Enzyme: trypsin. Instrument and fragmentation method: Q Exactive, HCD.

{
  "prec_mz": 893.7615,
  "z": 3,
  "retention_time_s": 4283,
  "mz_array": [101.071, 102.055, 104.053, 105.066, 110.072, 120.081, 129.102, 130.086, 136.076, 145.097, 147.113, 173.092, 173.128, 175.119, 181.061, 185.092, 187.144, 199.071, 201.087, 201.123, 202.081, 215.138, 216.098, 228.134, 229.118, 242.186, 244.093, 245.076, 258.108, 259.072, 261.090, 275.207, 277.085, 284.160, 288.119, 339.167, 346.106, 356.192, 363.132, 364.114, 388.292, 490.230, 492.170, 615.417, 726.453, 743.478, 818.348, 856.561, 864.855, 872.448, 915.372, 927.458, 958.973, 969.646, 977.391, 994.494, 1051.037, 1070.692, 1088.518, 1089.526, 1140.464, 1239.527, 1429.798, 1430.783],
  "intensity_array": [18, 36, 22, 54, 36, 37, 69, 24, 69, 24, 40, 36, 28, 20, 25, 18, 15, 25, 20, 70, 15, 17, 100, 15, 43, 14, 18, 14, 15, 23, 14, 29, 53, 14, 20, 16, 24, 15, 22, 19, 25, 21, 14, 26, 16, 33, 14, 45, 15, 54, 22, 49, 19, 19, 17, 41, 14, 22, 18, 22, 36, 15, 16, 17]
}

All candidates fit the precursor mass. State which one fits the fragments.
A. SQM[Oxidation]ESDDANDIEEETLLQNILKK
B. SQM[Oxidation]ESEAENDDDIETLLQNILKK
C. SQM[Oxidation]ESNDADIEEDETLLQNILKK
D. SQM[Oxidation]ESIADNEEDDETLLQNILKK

The answer is D. b and y ions matched: 12 for A, 12 for B, 12 for C and 15 for D.

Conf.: confident
Interpreted peaks: {"147.11": "y1", "275.21": "y2", "388.29": "y3", "615.42": "y5", "743.48": "y6", "856.56": "y7", "969.65": "y8", "1070.69": "y9", "1429.80": "y12", "958.97": "y16++", "994.49": "y17++", "1051.04": "y18++", "216.10": "b2", "363.13": "b3", "492.17": "b4", "129.10": "y1-H2O", "130.09": "y1-NH3", "726.45": "y6-NH3", "199.07": "b2-NH3", "346.11": "b3-NH3", "356.19": "LQN internal", "101.07": "immonium Q", "102.06": "immonium E", "104.05": "immonium M"}